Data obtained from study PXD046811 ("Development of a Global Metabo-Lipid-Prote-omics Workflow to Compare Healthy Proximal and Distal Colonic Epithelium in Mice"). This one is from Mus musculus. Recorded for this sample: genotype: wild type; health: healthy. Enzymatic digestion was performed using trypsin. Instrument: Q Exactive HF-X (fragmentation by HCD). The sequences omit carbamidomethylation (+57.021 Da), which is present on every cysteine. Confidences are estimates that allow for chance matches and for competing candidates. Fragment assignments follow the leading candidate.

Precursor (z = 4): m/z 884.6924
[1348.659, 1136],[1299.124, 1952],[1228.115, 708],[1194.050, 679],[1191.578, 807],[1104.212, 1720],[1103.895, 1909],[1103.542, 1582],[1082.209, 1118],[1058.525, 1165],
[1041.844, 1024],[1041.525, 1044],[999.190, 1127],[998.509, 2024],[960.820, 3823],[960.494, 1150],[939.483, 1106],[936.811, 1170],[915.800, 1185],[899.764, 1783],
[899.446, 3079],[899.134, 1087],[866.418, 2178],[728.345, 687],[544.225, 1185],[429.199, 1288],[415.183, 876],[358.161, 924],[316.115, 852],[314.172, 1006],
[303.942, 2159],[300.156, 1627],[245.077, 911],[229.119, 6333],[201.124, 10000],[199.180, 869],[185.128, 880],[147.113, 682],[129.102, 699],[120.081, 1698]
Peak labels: 147.11 y1 +K; 1191.58 y20++; 936.81 y24+++; 229.12 b2 +DL; 300.16 b3 +A; 415.18 b4 +D; 544.23 b5 +E; 728.35 b7 +LA; 129.10 y1-H2O; 201.12 a2; 314.17 internal ELA; 316.12 internal ADE; 358.16 internal DEL; 429.20 internal LADE; 120.08 imm F
ID: DLADELALVDVMEDKLKGEM[+15.9949]M[+15.9949]DLQHGSLFLK
Reliability: 0.40
Competing matches: DLADELALVDVM[+15.9949]EDKLKGEMM[+15.9949]DLQHGSLFLK (prob. 0.25); DLADELALVDVM[+15.9949]EDKLKGEM[+15.9949]MDLQHGSLFLK (prob. 0.25)
Protein: L-lactate dehydrogenase A chain (Ldha, P06151)
Species: Mus musculus
Precursor neutral mass: 3534.740 Da